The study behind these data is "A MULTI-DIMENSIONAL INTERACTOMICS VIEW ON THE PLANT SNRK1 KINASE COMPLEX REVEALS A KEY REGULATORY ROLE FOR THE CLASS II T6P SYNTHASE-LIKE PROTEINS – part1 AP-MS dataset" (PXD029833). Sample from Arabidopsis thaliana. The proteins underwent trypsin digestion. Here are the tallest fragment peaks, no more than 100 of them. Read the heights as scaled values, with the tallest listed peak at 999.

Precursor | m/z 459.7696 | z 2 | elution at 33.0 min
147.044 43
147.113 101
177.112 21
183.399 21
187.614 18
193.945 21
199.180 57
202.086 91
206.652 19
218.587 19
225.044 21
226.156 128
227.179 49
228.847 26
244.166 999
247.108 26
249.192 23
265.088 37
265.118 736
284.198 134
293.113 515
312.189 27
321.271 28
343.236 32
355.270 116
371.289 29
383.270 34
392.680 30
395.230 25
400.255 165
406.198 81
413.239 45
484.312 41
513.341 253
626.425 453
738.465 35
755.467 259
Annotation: 147.113 -> y1 +K | 244.166 -> y2 +P | 343.236 -> y3 +V | 400.255 -> y4 +G | 513.341 -> y5 +L | 626.425 -> y6 +I | 755.467 -> y7 +E | 293.113 -> b2 +YE | 406.198 -> b3 +I | 226.156 -> y2-H2O | 265.118 -> a2 | 284.198 -> int ILG | 413.239 -> int EILG
Shortlist:
* YEILGVPK | 0.99
Calculated mass: 917.5222 Da
Precursor error: +2.6 ppm
Bonds covered: 7 of 7
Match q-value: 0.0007
Neutral mass: 917.525 Da